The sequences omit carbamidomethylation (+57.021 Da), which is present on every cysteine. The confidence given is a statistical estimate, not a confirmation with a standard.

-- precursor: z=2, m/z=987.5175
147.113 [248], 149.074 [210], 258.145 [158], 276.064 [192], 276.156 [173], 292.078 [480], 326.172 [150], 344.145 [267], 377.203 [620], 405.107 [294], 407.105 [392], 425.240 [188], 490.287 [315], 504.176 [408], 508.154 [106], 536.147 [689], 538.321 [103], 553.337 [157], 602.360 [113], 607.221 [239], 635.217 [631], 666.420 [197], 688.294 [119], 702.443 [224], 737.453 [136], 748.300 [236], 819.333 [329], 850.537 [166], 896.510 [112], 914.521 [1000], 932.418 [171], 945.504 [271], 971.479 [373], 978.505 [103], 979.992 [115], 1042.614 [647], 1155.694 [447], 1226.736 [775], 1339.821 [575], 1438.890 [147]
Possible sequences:
#1 MCDEVIALKPDLVITEK (prob. 99%)
PTMs: only the fixed ones
Formula: C86H148N20O28S2
Monoisotopic mass: 1973.0213 Da
Share of listed intensity explained: 85%
Backbone bonds with an ion: 13 of 16
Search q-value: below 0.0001
Precursor neutral mass: 1973.020 Da
Order not fixed by the main ion series: M1-C2, P10-D11, L12-V13
Annotation: 914.52 y(8); 1226.74 y(11); 536.15 b(4); 1042.61 y(9); 635.22 b(5); 377.20 y(3); 1339.82 y(12); 292.08 b(2); 1155.69 y(10); 504.18 CDEV internal; 407.11 b(3); 819.33 b(7); 490.29 y(4); 405.11 CDE internal; 344.15 DEV internal; 147.11 y(1); 607.22 a(5); 748.30 b(6); 702.44 y(6); 276.06 CD internal; 425.24 PDLV internal; 276.16 y(2); 932.42 b(8); 258.15 y(2)-18; 326.17 PDL internal; 1438.89 y(13); 896.51 y(8)-18; 508.15 a(4); 978.51 precursor-18^2; 538.32 PDLVI internal

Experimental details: Source species: Nematostella vectensis. Proteins were cut into peptides with trypsin. Fragmentation by HCD; spectra measured on Q Exactive.